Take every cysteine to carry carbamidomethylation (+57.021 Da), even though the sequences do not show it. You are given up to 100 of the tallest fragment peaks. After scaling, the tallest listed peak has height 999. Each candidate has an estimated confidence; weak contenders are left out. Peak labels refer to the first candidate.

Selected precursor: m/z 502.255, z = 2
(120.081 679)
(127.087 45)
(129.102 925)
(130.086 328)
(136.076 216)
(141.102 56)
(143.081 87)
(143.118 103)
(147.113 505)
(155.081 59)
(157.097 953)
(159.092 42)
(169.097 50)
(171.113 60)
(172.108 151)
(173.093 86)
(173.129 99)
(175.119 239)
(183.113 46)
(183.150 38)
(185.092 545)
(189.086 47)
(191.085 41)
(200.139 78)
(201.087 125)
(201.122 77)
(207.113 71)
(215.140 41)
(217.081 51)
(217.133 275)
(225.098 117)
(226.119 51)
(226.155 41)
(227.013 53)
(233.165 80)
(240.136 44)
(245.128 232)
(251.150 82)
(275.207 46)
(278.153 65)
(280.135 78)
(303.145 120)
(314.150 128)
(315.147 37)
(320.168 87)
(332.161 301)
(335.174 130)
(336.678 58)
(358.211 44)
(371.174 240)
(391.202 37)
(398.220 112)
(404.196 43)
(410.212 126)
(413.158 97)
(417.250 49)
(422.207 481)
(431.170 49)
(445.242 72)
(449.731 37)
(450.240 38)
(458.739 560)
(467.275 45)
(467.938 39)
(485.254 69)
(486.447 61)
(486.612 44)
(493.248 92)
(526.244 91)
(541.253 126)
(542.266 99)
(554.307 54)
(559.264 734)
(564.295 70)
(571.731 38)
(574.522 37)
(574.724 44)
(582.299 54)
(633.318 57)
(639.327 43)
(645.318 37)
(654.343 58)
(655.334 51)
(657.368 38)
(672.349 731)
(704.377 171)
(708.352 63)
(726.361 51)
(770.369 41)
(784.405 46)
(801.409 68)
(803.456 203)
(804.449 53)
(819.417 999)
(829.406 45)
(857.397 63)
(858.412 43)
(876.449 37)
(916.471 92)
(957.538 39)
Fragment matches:
m/z 147.113: y1 +K
m/z 278.153: y2 +M
m/z 335.174: y3 +G
m/z 422.207: y4 +S
m/z 559.264: y5 +H
m/z 280.135: y5(2+)
m/z 672.349: y6 +L
m/z 336.678: y6(2+)
m/z 819.417: y7 +F
m/z 410.212: y7(2+)
m/z 916.471: y8 +P
m/z 458.739: y8(2+)
m/z 185.092: b2 +SP
m/z 332.161: b3 +F
m/z 445.242: b4 +L
m/z 582.299: b5 +H
m/z 726.361: b7 +SG
m/z 857.397: b8 +M
m/z 129.102: y1-H2O
m/z 130.086: y1-NH3
m/z 404.196: y4-H2O
m/z 541.253: y5-H2O
m/z 654.343: y6-H2O
m/z 801.409: y7-H2O
m/z 449.731: y8-H2O(2+)
m/z 314.150: b3-H2O
m/z 564.295: b5-H2O
m/z 708.352: b7-H2O
m/z 157.097: a2
m/z 417.250: a4
m/z 554.307: a5
m/z 829.406: a8
m/z 493.248: precursor-H2O(2+)
m/z 217.133: internal-PF-CO
m/z 225.098: internal-HS
m/z 245.128: internal-PF
m/z 251.150: internal-LH
m/z 358.211: internal-PFL
m/z 398.220: internal-FLH
m/z 413.158: internal-HSGM
m/z 485.254: internal-FLHS
m/z 639.327: internal-PFLHSG
m/z 120.081: Imm-F
Peptide call: SPFLHSGMK, probability 99%
Intensity explained: 72%
Cleavages seen: 8 of 8
Protein's organism: Homo sapiens
Order not fixed by the main ion series: none

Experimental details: Sample source (organism): Homo sapiens. Digestion of the proteins employed trypsin. Instrument = Orbitrap Exploris 480; fragmentation = HCD.